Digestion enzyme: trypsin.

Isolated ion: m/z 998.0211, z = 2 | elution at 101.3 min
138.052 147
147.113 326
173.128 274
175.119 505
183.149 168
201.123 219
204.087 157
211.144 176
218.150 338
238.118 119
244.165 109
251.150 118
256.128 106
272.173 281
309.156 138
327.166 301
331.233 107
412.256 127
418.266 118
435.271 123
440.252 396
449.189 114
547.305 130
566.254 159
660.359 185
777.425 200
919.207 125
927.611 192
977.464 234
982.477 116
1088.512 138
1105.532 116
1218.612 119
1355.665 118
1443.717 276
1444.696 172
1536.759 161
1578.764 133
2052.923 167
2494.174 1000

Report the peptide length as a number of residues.
19 residues long.

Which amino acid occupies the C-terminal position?
K (lysine).

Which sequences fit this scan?
IPASAISHLQLDSDESIAK
Match confidence: 0.99
Alternative assignments: none

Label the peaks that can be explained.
{"y1": 147.11, "y2": 218.15, "y3": 331.23, "y4": 418.27, "y5": 547.31, "y9": 977.46, "y10": 1105.53, "y11": 1218.61, "y12": 1355.67, "b2": 211.14, "b5": 440.25, "b8": 777.43, "y2-NH3": 201.12, "y10-NH3": 1088.51, "a2": 183.15, "a5": 412.26, "int PAS-H2O": 238.12, "int PAS": 256.13, "int PASA": 327.17}

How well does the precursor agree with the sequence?
The theoretical value, m/z 998.0233, yields a relative error of -2.2 ppm.

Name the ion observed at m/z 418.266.
The signal at m/z 418.266 corresponds to y4, namely the last 4 residues (SIAK), charge 1+.

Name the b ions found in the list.
b2, b5 and b8.